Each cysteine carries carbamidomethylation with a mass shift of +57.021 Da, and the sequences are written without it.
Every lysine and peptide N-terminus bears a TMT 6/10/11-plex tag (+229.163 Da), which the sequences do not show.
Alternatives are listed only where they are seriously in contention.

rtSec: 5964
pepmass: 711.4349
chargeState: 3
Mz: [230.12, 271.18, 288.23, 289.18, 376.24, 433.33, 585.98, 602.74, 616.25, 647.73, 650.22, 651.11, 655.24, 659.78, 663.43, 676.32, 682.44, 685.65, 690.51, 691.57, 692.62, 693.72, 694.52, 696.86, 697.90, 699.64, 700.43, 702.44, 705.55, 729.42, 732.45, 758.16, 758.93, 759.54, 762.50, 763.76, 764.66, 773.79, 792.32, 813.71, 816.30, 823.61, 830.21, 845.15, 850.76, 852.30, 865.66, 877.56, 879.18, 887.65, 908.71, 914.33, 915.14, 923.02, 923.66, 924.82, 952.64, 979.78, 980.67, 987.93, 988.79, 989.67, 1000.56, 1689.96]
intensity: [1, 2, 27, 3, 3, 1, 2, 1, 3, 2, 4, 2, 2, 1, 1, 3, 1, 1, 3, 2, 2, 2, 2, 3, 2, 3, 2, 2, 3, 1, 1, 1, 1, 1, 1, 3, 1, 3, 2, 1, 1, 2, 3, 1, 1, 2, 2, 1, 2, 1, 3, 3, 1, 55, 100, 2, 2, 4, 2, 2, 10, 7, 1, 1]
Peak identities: y2 +LR at 288.23, y11++ at 702.44, y15++ at 908.71, b4 at 616.25, b11++ at 773.79, b12++ +L at 830.21, b13++ +A at 865.66, b14++ +D at 923.02, b15++ +L at 979.78, precursor-H2O+++ at 705.55
Suggested sequence: SLGEISALTSKLADLR - 99%
Chemical formula: C88[13C]8H168N22[15N]2O29
Bond coverage: 8 of 15
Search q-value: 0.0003
Source protein: Vinculin (VCL, P18206)
Observed mass: 2131.283 Da

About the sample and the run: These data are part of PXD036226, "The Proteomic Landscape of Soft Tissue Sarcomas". Biological source: Homo sapiens. Proteomic profiling of formalin-fixed paraffin-embedded tumour specimens from 321 soft tissue sarcoma patients across 11 histological subtypes, to find molecular subgroups and prognostic signatures. Samples were multiplexed with TMT 11-plex alongside a pooled reference channel and fractionated, so each run holds a mix of patients. The proteins had been digested by trypsin. The spectra come from Orbitrap Fusion Lumos, and fragmentation was by CID. Fragment tolerance: 0.5 m/z.